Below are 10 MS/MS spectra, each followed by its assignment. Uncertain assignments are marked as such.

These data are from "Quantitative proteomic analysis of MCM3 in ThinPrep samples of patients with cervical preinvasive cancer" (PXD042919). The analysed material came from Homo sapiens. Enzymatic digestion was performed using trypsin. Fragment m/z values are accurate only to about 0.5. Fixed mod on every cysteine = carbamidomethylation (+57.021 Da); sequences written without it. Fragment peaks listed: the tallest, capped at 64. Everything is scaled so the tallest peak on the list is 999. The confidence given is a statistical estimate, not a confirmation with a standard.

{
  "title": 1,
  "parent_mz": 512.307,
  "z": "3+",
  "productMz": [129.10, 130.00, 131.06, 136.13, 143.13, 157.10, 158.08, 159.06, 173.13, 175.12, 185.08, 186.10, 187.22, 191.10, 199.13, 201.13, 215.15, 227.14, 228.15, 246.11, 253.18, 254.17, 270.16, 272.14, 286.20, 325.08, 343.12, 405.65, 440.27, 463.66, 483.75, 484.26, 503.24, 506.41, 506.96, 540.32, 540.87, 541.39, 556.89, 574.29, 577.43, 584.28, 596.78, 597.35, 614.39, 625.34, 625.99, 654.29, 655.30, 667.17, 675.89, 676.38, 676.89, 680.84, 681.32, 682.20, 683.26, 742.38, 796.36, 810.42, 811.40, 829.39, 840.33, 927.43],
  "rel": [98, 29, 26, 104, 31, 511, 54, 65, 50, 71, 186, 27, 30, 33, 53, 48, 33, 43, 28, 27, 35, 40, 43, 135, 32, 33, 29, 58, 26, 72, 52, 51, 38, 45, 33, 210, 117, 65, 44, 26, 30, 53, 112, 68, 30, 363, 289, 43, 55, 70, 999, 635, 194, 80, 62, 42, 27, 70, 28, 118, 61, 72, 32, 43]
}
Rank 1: unidentified

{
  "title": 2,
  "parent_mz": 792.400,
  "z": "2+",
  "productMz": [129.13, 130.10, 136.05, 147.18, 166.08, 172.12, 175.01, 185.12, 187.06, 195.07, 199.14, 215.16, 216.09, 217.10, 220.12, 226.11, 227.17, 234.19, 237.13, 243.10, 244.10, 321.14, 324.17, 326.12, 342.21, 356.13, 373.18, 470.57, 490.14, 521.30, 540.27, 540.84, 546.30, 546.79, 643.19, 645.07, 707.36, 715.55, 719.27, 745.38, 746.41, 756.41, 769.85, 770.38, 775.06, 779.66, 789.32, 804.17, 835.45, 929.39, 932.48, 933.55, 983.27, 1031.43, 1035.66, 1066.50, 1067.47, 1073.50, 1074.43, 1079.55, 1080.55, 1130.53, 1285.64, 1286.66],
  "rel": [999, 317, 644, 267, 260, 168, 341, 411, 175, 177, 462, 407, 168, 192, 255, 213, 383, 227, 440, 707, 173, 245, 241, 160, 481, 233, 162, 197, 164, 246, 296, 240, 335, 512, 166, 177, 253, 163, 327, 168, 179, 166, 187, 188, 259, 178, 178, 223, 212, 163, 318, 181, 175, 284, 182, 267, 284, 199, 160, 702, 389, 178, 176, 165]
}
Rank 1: EIVYPFQGDSTVTK, probability 0.85
Peak assignments: 129.13: y1-H2O; 136.05: Y immonium; 147.18: y1; 215.16: a2; 243.10: b2; 324.17: b3-H2O; 342.21: b3; 540.27: y10++; 707.36: y7; 835.45: y8; 1031.43: b9-H2O; 1079.55: y10; 1080.55: y10 M+1

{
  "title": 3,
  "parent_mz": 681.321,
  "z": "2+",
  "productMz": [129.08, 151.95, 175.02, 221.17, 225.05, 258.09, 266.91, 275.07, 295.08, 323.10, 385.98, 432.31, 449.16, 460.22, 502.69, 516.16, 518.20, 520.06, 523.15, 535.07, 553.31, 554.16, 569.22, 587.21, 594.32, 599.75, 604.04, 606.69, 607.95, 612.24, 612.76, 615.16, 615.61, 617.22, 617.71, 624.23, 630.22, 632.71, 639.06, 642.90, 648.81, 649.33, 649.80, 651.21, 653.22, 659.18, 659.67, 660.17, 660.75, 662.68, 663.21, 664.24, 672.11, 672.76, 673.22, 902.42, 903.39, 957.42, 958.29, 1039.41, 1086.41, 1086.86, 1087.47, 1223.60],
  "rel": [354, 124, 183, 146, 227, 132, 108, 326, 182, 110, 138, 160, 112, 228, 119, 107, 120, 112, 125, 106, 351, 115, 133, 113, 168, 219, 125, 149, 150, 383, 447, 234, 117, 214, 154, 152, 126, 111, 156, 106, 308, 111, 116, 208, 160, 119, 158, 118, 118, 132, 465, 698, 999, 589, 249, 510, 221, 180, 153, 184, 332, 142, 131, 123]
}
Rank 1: unidentified

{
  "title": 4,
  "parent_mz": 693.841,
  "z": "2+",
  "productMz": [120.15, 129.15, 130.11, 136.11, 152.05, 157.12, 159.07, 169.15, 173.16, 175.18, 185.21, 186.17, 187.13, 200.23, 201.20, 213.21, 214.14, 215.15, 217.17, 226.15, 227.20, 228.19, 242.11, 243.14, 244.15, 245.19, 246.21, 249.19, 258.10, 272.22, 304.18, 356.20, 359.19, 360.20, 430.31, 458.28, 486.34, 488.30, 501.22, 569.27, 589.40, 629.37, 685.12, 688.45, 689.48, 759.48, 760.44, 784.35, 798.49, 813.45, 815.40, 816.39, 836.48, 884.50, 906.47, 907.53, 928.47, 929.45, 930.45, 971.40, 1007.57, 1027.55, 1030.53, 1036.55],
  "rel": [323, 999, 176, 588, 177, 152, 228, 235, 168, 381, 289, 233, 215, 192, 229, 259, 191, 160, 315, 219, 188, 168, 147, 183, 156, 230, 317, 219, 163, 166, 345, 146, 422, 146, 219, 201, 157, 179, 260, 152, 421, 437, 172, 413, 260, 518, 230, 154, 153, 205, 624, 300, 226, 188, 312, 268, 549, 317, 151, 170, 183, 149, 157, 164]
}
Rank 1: SGPTDETAGDLPVK, probability 0.30
Peak assignments: 129.15: y1-H2O; 242.11: b3; 246.21: y2; 430.31: a5; 458.28: b5; 569.27: b6-H2O; 685.12: prec-H2O++; 688.45: b7; 759.48: b8; 760.44: b8 M+1; 798.49: b9-H2O

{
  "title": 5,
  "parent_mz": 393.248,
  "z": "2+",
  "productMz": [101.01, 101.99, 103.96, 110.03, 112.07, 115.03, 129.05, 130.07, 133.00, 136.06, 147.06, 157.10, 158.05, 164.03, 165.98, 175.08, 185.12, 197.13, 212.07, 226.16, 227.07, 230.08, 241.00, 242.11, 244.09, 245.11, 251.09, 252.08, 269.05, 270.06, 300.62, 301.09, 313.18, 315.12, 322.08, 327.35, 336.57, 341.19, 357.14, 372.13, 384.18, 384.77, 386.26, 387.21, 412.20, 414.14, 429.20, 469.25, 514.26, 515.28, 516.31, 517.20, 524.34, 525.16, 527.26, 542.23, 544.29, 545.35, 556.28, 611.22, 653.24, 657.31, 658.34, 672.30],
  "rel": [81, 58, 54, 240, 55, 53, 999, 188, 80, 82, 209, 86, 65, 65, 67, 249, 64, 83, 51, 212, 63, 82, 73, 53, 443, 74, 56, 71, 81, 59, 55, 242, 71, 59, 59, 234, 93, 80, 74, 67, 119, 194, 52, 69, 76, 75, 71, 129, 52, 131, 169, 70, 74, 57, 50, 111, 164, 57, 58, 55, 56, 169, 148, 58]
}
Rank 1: KTQALPK, probability 0.85
Peak assignments: 101.01: a1; 129.05: y1-H2O; 147.06: y1; 212.07: b2-H2O; 226.16: y2-H2O; 230.08: b2; 244.09: y2; 341.19: b3-NH3; 357.14: y3; 384.18: prec-H2O++; 412.20: b4-NH3; 429.20: b4; 514.26: a5; 524.34: b5-H2O; 542.23: b5; 556.28: y5; 657.31: y6

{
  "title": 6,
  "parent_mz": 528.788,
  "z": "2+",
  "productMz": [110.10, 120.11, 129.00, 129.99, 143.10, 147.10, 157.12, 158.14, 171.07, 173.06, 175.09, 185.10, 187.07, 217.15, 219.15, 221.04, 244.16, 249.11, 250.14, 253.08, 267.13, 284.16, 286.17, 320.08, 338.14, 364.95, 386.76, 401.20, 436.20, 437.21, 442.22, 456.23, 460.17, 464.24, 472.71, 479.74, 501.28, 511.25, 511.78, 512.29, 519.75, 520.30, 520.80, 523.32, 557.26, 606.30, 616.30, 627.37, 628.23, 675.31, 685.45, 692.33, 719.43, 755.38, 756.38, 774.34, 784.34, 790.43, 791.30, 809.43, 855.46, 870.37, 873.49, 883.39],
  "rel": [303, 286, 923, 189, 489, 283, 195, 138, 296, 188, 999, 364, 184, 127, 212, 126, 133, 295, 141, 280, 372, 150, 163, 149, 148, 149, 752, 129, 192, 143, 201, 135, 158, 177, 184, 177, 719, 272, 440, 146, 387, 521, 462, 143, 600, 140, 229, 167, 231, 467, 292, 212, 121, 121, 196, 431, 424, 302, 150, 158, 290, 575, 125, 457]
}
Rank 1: not identified

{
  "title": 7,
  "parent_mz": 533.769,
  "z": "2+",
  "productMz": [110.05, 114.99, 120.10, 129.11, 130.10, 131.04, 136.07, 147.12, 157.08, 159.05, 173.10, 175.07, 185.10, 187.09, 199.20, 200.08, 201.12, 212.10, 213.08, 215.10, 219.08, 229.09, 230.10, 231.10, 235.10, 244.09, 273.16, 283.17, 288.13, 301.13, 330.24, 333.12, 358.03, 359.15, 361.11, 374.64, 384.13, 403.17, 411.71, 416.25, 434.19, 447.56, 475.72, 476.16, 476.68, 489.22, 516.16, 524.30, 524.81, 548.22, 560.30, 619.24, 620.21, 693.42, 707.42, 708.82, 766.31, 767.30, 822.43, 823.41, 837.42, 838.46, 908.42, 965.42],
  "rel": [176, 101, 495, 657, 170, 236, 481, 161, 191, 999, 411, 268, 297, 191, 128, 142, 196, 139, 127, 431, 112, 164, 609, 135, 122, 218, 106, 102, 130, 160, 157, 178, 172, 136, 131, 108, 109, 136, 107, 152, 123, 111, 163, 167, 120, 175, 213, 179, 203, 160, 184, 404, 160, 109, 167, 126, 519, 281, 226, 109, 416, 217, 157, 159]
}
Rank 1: unidentified

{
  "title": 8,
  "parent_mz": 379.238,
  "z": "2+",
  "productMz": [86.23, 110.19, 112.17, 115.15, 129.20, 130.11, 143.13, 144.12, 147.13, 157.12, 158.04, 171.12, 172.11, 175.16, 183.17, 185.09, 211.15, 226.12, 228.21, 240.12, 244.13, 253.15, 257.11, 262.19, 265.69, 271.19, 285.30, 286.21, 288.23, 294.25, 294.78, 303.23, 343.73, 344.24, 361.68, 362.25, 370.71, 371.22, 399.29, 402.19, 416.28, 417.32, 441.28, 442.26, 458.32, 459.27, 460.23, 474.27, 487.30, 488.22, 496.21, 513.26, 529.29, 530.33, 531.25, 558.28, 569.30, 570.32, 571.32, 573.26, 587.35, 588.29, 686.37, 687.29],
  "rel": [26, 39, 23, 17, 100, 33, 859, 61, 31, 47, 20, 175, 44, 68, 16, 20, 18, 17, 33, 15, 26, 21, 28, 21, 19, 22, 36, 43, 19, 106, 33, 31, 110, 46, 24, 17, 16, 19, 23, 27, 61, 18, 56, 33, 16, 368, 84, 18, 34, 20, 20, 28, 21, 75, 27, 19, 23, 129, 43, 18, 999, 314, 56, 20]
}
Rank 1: AVGNLRK, probability 0.95
Peak assignments: 86.23: L/I immonium; 129.20: y1-H2O; 143.13: a2; 147.13: y1; 171.12: b2; 228.21: b3; 286.21: y2-NH3; 294.25: y5++; 303.23: y2; 343.73: y6++; 399.29: y3-NH3; 416.28: y3; 417.32: y3 M+1; 513.26: y4-NH3; 530.33: y4; 531.25: y4 M+1; 569.30: y5-H2O; 570.32: y5-NH3; 571.32: y5-NH3 M+1; 587.35: y5; 588.29: y5 M+1; 686.37: y6; 687.29: y6 M+1

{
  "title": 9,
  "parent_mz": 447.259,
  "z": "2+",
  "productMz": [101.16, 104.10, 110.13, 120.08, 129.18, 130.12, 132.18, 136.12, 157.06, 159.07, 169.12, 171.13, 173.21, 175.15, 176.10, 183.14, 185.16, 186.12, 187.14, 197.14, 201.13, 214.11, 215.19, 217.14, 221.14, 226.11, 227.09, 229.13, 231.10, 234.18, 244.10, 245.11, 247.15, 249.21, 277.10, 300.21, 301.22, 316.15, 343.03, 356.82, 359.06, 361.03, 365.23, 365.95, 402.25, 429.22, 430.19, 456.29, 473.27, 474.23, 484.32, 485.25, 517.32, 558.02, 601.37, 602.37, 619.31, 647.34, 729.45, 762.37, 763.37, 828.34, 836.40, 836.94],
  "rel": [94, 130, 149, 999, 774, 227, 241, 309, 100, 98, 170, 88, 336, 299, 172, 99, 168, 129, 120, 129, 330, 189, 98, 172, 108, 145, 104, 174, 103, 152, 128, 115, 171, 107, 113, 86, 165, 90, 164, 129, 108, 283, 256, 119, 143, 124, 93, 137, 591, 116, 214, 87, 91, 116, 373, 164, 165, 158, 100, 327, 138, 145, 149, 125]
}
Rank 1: none found

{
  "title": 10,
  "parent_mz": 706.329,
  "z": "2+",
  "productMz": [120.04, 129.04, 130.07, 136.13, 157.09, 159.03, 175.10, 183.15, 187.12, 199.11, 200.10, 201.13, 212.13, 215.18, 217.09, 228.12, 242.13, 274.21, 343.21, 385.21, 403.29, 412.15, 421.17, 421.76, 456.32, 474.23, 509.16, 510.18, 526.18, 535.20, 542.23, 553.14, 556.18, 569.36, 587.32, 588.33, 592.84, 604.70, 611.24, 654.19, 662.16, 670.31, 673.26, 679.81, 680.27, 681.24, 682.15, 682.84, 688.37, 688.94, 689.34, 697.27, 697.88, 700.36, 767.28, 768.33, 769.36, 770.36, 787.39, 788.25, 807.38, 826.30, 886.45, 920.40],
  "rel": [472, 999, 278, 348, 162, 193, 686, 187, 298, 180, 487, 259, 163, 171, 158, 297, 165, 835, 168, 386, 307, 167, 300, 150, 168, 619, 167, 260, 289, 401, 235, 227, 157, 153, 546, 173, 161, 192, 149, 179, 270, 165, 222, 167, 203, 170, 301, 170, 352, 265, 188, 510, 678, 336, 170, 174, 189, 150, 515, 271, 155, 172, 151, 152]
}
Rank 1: unidentified